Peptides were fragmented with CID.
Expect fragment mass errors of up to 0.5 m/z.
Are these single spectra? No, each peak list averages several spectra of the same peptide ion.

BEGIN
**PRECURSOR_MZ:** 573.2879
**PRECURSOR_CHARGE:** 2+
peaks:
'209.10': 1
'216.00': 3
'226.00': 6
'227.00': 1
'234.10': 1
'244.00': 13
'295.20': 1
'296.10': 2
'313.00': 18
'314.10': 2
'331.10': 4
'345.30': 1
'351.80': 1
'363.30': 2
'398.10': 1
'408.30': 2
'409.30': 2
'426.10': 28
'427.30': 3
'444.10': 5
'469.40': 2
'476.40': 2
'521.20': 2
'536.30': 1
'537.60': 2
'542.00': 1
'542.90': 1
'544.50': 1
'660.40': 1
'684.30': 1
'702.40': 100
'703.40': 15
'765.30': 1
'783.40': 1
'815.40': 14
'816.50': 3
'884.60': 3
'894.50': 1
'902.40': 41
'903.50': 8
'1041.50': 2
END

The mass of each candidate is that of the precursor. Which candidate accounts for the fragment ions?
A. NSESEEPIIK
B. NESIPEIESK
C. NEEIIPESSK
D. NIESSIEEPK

Pick B, NESIPEIESK.

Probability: 99%
What each peak is: y6 (702.40) | y8 (902.40) | b4-H2O (426.10) | b3-H2O (313.00) | y6 13C (703.40) | y7 (815.40) | b2 (244.00) | y8 13C (903.50) | b2-H2O (226.00) | b4 (444.10) | b3 (331.10) | y7 13C (816.50) | y7++ (408.30)